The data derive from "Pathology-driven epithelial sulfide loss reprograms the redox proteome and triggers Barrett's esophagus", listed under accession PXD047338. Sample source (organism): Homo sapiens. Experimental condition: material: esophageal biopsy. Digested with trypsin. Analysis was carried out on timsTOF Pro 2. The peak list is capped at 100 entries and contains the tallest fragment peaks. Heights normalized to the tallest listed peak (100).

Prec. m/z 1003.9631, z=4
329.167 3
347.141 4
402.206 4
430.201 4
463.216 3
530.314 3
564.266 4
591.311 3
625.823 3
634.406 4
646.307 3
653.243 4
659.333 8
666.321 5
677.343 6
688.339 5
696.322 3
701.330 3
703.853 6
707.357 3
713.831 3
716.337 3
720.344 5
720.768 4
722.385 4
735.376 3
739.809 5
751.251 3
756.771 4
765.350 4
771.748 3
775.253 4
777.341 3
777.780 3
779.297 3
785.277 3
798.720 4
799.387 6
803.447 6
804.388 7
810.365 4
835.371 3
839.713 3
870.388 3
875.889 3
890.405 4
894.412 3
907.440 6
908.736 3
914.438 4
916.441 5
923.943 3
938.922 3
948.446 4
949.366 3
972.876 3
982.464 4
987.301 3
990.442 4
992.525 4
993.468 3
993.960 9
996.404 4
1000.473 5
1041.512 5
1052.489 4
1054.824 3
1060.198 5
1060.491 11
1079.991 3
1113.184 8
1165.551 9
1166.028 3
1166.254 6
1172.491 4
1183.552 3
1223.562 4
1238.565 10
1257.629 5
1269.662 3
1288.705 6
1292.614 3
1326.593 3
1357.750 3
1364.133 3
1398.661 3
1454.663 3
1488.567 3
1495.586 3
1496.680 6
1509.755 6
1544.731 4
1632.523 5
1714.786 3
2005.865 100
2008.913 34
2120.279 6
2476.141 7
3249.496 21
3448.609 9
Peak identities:
ion	m/z
y5	591.311
y7^2	402.206
y12^2	666.321
y18^2	993.468
y22	2476.141
y22^2	1238.565
y30	3249.496
b4	463.216
b5	564.266
b6	677.343
y6-H2O	688.339
b6-H2O	659.333
b11-NH3	1060.491
b28-H2O^2	1496.680
Likeliest peptide: FTVDTISAGQGDVM(+15.99)VFVEDPEGNKEEAQVTPDSDKNK
How sure: strong
Other candidates: none close
PTMs: oxidation on M14
Elemental formula: C170H266N44O66S
Explained intensity: 17%
Backbone bonds with an ion: 9 of 36
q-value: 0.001